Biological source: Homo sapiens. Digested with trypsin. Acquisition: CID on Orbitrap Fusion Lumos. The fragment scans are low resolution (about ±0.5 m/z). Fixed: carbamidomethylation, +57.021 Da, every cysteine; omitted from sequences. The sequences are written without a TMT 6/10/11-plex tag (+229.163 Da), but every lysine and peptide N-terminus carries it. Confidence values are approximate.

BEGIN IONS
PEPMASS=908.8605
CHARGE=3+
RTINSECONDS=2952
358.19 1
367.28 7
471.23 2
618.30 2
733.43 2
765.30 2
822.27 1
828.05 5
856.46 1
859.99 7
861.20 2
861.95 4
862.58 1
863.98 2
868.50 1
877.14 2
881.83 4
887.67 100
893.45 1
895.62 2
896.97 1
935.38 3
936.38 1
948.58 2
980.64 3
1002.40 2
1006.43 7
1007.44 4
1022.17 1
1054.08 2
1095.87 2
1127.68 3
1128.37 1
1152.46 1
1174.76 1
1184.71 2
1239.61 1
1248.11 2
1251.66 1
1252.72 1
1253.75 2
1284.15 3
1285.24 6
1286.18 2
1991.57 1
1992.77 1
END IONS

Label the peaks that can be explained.
- y(2)++, 367.28
- b(2), 471.23
- b(3), 618.30
- y(2), 733.43
- b(4), 765.30
- y(11)++, 859.99
- b(6), 935.38
- b(6) M+1, 936.38
- y(14)++, 980.64
- b(7), 1006.43
- b(7) M+1, 1007.44
- y(15)++, 1054.08
- y(16)++, 1127.68

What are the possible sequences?
#1 QIFFGLAPGWVVNM[Oxidation]ADKK | firm, 98%